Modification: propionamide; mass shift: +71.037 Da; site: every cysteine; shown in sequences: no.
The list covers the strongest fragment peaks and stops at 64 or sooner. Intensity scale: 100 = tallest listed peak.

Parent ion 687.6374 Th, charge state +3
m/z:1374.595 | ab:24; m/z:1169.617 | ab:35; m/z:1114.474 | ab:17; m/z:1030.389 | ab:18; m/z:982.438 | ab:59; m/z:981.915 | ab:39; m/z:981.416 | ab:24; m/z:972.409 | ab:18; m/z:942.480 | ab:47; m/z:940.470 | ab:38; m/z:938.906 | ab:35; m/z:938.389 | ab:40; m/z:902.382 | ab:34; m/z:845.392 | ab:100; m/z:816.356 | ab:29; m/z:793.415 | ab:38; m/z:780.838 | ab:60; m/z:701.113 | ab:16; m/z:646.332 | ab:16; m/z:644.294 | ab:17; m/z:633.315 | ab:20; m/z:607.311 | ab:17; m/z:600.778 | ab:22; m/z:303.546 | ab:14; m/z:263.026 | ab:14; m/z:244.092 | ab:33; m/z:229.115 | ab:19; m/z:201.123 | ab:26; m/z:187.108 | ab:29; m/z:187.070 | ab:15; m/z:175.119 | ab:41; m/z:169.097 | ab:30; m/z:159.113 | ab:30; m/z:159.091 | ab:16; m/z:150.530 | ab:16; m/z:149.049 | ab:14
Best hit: VSAGDAWSSSMHPDIESER (prob. 99%)
PTMs: none
Precursor error: -0.1 ppm
Bond coverage: 11 of 18
Protein: Acyl-coenzyme A oxidase (ACOX2, A0AAA9TCA5)
Protein positions: 9-27
Species: Bos taurus
Observed mass: 2059.890 Da
Residues whose order the peaks leave open: G4-D5, S10-H12, P13-D14, I15-E18
Peak annotations:
- imm(W), 159.091
- a2, 159.113
- b2-H2O, 169.097
- y1, 175.119
- internal DA, 187.070
- b2, 187.108
- internal AGD, 244.092
- y10++, 600.778
- y5, 633.315
- y11++, 644.294
- y13++, 780.838
- y14++, 816.356
- y7, 845.392
- y16++, 902.382
- y18-H2O++, 972.409
- y18++, 981.416
- y18++ M+1, 981.915
- y12, 1374.595

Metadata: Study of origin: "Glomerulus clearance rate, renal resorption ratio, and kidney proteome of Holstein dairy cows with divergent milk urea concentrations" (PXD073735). The sample derives from Bos taurus. The sample: strain: German Holstein; material: kidney cortex and medulla; medium: total mixed ration, 15% crude protein. Protease: trypsin. Instrument used: Q Exactive HF.